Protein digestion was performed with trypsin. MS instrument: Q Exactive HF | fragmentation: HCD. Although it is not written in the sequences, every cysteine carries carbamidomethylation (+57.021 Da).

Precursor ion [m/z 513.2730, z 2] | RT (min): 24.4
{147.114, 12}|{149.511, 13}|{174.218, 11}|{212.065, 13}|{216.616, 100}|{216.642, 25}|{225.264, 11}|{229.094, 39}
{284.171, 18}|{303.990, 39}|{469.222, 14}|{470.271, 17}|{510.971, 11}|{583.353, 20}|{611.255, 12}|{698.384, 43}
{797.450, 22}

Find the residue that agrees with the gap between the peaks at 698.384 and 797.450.
The residue matching the gap of 99.066 is valine (V), residue mass 99.068.

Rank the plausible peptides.
NNVDISVHK
Posterior probability: 99%

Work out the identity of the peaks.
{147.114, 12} [y1]|{149.511, 13} [?]|{174.218, 11} [?]|{212.065, 13} [b2-NH3]|{216.616, 100} [?]|{216.642, 25} [?]|{225.264, 11} [?]|{229.094, 39} [b2]
{284.171, 18} [y2]|{303.990, 39} [?]|{469.222, 14} [?]|{470.271, 17} [y4]|{510.971, 11} [?]|{583.353, 20} [y5]|{611.255, 12} [?]|{698.384, 43} [y6]
{797.450, 22} [y7]

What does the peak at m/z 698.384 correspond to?
m/z 698.384 is assigned as y6, that is, the last 6 residues (DISVHK), charge 1+.

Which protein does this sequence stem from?
Iodothyronine deiodinase (dio1, A0A8M1P8S9), residues 173 to 181.

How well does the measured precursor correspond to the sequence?
By calculation the m/z is 513.2724, which means an error of +1.3 ppm.

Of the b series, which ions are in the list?
b2.